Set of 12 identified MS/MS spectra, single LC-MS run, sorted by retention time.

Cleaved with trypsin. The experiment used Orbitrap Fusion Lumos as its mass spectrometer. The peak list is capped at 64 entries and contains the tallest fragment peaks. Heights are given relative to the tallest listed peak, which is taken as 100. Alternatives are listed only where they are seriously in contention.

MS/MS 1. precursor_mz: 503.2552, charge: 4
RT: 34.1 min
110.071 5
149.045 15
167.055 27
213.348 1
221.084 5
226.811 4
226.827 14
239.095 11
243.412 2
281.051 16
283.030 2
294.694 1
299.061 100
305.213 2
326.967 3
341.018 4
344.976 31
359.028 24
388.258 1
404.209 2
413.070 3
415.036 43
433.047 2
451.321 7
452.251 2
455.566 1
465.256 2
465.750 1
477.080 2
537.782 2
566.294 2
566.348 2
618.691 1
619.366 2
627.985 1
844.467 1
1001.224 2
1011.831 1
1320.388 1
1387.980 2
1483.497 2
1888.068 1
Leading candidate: (tmtpro)-M(ox)NFSHGSPEDHK(tmtpro)
Match confidence: very likely, 90%
Error: -0.3 ppm | Bond coverage: 6 of 11 | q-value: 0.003 | Order taken from the database: F3-S4, H5-S7, P8-D10
Assignments:
- 110.071: imm. H
- 294.694: y2(2+)
- 305.213: whole tag
- 404.209: y8(3+)
- 451.321: y1
- 452.251: b1
- 465.256: y5(2+)
- 566.294: b2

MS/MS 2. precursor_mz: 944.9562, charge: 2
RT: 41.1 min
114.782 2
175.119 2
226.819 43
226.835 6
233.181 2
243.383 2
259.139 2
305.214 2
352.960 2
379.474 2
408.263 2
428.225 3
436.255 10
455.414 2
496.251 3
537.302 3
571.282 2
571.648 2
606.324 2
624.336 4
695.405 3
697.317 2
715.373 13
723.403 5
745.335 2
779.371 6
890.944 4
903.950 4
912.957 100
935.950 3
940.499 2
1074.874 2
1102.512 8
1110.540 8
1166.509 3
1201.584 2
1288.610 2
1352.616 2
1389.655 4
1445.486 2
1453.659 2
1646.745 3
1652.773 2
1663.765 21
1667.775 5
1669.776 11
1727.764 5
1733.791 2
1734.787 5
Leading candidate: (tmtpro)-MTSVGSQDTTGPM(ox)TR
Match confidence: very likely, 90%
Error: -0.7 ppm | Bond coverage: 6 of 14 | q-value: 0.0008 | Order taken from the database: G5-D8, T9-T14
Assignments:
- 175.119: y1
- 259.139: y2-17
- 305.214: whole tag
- 408.263: a1
- 436.255: b1
- 537.302: b2
- 606.324: b3-18
- 624.336: b3
- 695.405: a4
- 715.373: y7-64
- 723.403: b4
- 779.371: y7
- 912.957: precursor-64(2+)
- 935.950: precursor-18(2+)
- 1102.512: y11-64
- 1110.540: b8
- 1166.509: y11
- 1201.584: y12-64
- 1288.610: y13-64
- 1352.616: y13
- 1389.655: y14-64
- 1453.659: y14

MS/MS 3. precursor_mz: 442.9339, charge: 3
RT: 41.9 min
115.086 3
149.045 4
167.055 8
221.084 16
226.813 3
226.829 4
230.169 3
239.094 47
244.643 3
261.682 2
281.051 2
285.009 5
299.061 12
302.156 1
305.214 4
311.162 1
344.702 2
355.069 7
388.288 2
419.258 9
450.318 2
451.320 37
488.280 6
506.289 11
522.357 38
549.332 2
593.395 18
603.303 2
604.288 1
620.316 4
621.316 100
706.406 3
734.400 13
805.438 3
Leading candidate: (tmtpro)-NSDIAAK(tmtpro)
Match confidence: near certain, 99%
Error: -0.1 ppm | Bond coverage: 6 of 6 | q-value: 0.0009 | Order taken from the database: none
Assignments:
- 261.682: y2(2+)
- 305.214: whole tag
- 419.258: b1
- 451.320: y1
- 488.280: b2-18
- 506.289: b2
- 522.357: y2
- 593.395: y3
- 603.303: b3-18
- 604.288: b3-17
- 621.316: b3
- 706.406: a4
- 734.400: b4
- 805.438: b5

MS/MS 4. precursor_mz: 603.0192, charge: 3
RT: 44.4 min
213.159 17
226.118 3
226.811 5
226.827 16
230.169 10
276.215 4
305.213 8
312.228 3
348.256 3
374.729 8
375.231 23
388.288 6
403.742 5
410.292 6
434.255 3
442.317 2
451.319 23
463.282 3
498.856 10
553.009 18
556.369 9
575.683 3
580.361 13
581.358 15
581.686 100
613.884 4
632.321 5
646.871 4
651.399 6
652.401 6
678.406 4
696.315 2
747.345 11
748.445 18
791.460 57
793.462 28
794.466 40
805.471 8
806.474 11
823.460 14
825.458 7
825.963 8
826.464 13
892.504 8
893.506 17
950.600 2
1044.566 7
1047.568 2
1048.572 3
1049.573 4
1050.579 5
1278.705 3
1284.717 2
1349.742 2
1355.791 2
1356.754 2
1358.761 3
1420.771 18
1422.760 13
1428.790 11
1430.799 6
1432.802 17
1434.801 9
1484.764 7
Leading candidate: (tmtpro)-M(ox)EDDIK(tmtpro)K(tmtpro)
Match confidence: very likely, 90%
Error: -1.2 ppm | Bond coverage: 6 of 6 | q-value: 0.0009 | Order taken from the database: none
Assignments:
- 305.213: whole tag
- 442.317: y2(2+)
- 451.319: y1
- 498.856: y3(2+)
- 556.369: y4(2+)
- 581.686: precursor-64(3+)
- 613.884: y5(2+)
- 632.321: b3-64
- 678.406: y6(2+)
- 696.315: b3
- 747.345: b4-64
- 1355.791: y6
- 1356.754: b6

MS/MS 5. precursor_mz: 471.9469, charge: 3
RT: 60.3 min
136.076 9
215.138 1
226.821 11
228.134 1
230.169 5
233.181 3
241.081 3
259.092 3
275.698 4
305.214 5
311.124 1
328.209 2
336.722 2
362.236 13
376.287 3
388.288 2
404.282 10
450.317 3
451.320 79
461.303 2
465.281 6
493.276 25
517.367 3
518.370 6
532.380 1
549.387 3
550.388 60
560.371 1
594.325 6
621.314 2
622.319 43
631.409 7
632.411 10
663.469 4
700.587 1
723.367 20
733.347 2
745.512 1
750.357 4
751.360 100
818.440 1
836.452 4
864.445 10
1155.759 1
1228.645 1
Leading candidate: (tmtpro)-GMEEIVK(tmtpro)
Match confidence: near certain, 99%
Error: -0.4 ppm | Bond coverage: 6 of 6 | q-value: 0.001 | Order taken from the database: none
Assignments:
- 241.081: int EE-18
- 259.092: int EE
- 275.698: y2(2+)
- 305.214: whole tag
- 362.236: b1
- 451.320: y1
- 465.281: a2
- 493.276: b2
- 532.380: y2-18
- 550.388: y2
- 594.325: a3
- 622.319: b3
- 663.469: y3
- 723.367: a4
- 733.347: b4-18
- 751.360: b4
- 836.452: a5
- 864.445: b5

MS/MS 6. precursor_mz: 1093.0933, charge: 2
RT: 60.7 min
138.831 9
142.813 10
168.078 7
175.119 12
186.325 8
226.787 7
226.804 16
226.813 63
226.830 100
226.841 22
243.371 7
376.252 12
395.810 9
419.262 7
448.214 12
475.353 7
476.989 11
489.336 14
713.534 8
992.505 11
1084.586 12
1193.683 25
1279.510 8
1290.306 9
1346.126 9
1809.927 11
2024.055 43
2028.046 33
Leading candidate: (tmtpro)-ALMAEGDK(tmtpro)AIEGTDR
Match confidence: very likely, 90%
Error: +0.7 ppm | Bond coverage: 5 of 14 | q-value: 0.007 | Order taken from the database: M3-D7, K8-E11, G12-D14
Assignments:
- 175.119: y1
- 376.252: b1
- 448.214: y4
- 489.336: b2
- 992.505: b7
- 1084.586: precursor-17(2+)
- 1193.683: y8
- 1809.927: y14

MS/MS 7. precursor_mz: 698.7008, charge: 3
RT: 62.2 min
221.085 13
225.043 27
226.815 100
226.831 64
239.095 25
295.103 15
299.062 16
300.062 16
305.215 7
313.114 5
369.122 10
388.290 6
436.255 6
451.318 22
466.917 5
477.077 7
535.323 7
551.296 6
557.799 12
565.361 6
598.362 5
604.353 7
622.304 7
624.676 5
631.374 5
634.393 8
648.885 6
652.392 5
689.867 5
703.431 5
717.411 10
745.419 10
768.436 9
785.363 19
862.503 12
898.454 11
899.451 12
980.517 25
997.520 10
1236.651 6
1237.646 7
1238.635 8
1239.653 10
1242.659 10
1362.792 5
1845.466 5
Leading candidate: (tmtpro)-MVVLDHDPDHIETLR
Match confidence: very likely, 90%
Error: -4.5 ppm | Bond coverage: 7 of 14 | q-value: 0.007 | Order taken from the database: L4-D5, H6-D7, P8-D9, I11-R15
Assignments:
- 305.215: whole tag
- 436.255: b1
- 535.323: b2
- 557.799: b7(2+)
- 631.374: y5
- 634.393: b3
- 768.436: y6
- 862.503: b5
- 980.517: y8

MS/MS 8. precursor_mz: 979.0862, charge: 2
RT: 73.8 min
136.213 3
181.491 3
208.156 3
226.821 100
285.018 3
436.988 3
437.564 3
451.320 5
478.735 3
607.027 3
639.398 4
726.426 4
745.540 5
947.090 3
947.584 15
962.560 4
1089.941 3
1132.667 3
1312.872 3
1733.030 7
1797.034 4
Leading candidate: (tmtpro)-VM(ox)AGLGIAVVSTSK(tmtpro)
Match confidence: very likely, 90%
Error: +0.2 ppm | Bond coverage: 5 of 13 | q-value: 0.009 | Order taken from the database: V1-I7, A8-V9, T12-S13
Assignments:
- 451.320: y1
- 639.398: y3
- 726.426: y4
- 962.560: b7
- 1132.667: b9

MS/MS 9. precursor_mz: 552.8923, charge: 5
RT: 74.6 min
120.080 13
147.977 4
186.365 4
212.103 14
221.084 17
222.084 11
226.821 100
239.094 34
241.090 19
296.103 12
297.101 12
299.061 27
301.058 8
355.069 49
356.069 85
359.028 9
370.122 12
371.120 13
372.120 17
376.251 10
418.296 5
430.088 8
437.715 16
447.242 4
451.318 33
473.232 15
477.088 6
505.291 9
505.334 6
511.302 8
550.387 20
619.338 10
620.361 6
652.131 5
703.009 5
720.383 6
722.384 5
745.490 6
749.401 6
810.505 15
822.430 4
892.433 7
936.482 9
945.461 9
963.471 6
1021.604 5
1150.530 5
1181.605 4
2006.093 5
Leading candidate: (tmtpro)-AEGGTGDAISGFEGSVPNPYVK(tmtpro)
Match confidence: very likely, 90%
Error: -0.4 ppm | Bond coverage: 10 of 21 | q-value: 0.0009 | Order taken from the database: G6-D7, I9-V16, P17-N18, P19-Y20
Assignments:
- 120.080: imm. F
- 376.251: b1
- 451.318: y1
- 505.291: b2
- 511.302: y6(2+)
- 550.387: y2
- 619.338: b4
- 720.383: b5
- 810.505: y4
- 892.433: b7
- 945.461: b8-18
- 963.471: b8
- 1021.604: y6

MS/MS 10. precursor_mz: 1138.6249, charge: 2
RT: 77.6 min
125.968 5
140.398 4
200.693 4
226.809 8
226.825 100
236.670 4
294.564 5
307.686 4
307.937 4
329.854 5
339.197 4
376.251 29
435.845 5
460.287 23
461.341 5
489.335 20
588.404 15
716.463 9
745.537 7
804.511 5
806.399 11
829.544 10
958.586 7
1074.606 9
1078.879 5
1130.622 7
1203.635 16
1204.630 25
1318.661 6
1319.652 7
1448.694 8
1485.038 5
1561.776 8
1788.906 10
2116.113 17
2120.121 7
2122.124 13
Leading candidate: (tmtpro)-AIVQLEDGVQISSGDTLAR
Match confidence: near certain, 99%
Error: +0.4 ppm | Bond coverage: 9 of 18 | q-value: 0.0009 | Order taken from the database: G8-I11, S12-D15, T16-R19
Assignments:
- 376.251: b1
- 460.287: y4
- 461.341: a2
- 489.335: b2
- 588.404: b3
- 716.463: b4
- 806.399: y8
- 829.544: b5
- 958.586: b6
- 1203.635: y12
- 1318.661: y13

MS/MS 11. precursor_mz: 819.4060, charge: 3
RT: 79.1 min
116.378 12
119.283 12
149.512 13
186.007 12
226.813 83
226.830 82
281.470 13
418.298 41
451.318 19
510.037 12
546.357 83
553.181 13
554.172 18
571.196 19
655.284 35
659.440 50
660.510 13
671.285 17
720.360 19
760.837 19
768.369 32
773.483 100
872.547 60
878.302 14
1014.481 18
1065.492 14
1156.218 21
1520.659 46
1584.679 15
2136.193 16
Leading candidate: (tmtpro)-IQINVPEDNDM(ox)VLGMYER
Match confidence: very likely, 90%
Error: -3.5 ppm | Bond coverage: 8 of 17 | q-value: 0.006 | Order taken from the database: P6-D10, M11-V12, G14-R18
Assignments:
- 418.298: b1
- 546.357: b2
- 571.196: int PEDND
- 655.284: y5
- 659.440: b3
- 768.369: y6
- 773.483: b4
- 872.547: b5
- 1014.481: y8
- 1520.659: y13-64
- 1584.679: y13

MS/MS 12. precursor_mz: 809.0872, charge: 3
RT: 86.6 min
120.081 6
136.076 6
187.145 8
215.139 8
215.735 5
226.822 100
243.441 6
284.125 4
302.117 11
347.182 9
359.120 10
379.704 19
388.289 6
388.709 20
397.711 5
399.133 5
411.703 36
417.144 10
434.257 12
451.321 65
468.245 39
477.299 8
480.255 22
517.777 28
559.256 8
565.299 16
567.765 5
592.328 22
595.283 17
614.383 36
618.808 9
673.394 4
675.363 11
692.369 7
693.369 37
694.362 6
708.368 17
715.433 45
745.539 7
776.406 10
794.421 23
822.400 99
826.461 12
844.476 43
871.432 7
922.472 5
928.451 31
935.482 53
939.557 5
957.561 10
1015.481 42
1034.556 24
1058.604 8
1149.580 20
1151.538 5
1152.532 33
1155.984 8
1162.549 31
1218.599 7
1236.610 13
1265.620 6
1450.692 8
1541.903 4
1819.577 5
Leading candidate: (tmtpro)-EMQEIVDSMTIETYK(tmtpro)
Match confidence: near certain, 99%
Error: -0.6 ppm | Bond coverage: 13 of 14 | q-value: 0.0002 | Order taken from the database: Q3-E4
Assignments:
- 136.076: imm. Y
- 187.145: int TI-28
- 215.139: int TI
- 434.257: b1
- 451.321: y1
- 565.299: b2
- 614.383: y2
- 715.433: y3
- 822.400: b4
- 826.461: y4-18
- 844.476: y4
- 922.472: y13-17(2+)
- 935.482: b5
- 939.557: y5-18
- 957.561: y5
- 1034.556: b6
- 1058.604: y6
- 1149.580: b7
- 1218.599: b8-18
- 1236.610: b8
- 1450.692: b10-18
Further peaks fit a co-eluting peptide: (tmtpro)-TADTTQDDLFSGYLDSFAR (3+), giving b2 477.299, y4 480.255, b3 592.328, y5 595.283, y6 708.368, b5 794.421, y7 871.432, y8 928.451, y9 1015.481, b8 1152.532, y10 1162.549, b9 1265.620